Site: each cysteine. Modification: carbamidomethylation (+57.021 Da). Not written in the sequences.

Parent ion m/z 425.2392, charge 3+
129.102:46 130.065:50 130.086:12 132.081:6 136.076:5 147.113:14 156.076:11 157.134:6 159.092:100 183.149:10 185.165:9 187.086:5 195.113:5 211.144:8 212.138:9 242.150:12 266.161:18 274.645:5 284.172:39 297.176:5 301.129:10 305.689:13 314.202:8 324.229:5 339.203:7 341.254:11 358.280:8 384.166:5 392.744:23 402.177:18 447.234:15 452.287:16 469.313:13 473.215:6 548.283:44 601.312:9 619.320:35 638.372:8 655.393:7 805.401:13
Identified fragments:
| m/z | ion |
|---|---|
| 147.11 | y(1) +K |
| 284.17 | y(2) +H |
| 447.23 | y(3) +Y |
| 548.28 | y(4) +T |
| 274.65 | y(4)^2+ |
| 619.32 | y(5) +A |
| 805.40 | y(6) +W |
| 341.25 | b(3) +KVI |
| 469.31 | b(4) +Q |
| 655.39 | b(5) +W |
| 129.10 | y(1)-H2O |
| 130.09 | y(1)-NH3 |
| 266.16 | y(2)-H2O |
| 601.31 | y(5)-H2O |
| 211.14 | b(2)-NH3 |
| 324.23 | b(3)-NH3 |
| 452.29 | b(4)-NH3 |
| 638.37 | b(5)-NH3 |
| 242.15 | int IQ |
| 301.13 | int YH |
| 384.17 | int TYH-H2O |
| 402.18 | int TYH |
| 473.22 | int ATYH |
| 136.08 | imm Y |
| 159.09 | imm W |
ID: KVIQWATYHK 99%
PTMs: none; Chemical formula: C61H92N16O14; Precursor error: -1.7 ppm; Bond coverage: 7 of 9; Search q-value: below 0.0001; Protein's organism: Trichoplusia ni; Measured neutral mass: 1272.696 Da; Residues whose order the peaks leave open: K1-I3

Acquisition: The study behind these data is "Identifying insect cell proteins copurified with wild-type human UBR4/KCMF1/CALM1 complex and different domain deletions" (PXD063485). The biological source of the sample is Trichoplusia ni. The sample: strain: High Five cells; material: purified recombinant human UBR4/KCMF1/CALM1 complex with copurified insect proteins; extract: HisTrap affinity and size-exclusion purification. Digestion of the proteins employed trypsin. Measured on Orbitrap Exploris 480 (HCD).